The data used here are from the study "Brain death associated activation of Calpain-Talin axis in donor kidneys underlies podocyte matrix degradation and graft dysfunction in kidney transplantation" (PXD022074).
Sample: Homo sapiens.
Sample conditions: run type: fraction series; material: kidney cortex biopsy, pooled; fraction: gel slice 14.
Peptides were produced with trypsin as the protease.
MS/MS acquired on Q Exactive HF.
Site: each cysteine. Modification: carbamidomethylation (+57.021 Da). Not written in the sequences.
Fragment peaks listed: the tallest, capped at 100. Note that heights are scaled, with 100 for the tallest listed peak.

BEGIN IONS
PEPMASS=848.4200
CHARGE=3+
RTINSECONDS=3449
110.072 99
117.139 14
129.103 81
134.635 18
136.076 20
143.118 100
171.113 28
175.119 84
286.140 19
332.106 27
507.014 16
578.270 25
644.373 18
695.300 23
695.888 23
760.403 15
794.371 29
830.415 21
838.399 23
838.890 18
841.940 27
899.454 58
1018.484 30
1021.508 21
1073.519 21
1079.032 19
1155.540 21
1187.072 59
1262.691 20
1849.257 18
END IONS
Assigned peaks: 175.119 y1; 695.300 y5; 794.371 y6; 1262.691 y11; 695.888 y12^2; 760.403 y13^2; 841.940 y14^2; 899.454 y15^2; 1021.508 y17^2; 1079.032 y18^2; 1187.072 y20^2; 171.113 b2; 286.140 b3; 143.118 a2; 332.106 internal DTD; 136.076 immonium Y
Shortlist:
#1 AVDTDMIDYEKGGILKVEDFER (99%)
Modifications: none
Formula: C111H175N27O39S
Monoisotopic mass: 2542.2261 Da
Mass error: +4.7 ppm
Intensity explained: 58%
Bond coverage: 12 of 21
Protein match: Nucleoside diphosphate phosphatase ENTPD5 (ENTPD5, O75356)
Residues: 336-357
Organism: Homo sapiens
Observed mass: 2542.238 Da
Residues the ladder does not order: A1-V2, M6-I7, G12-K16, E18-E21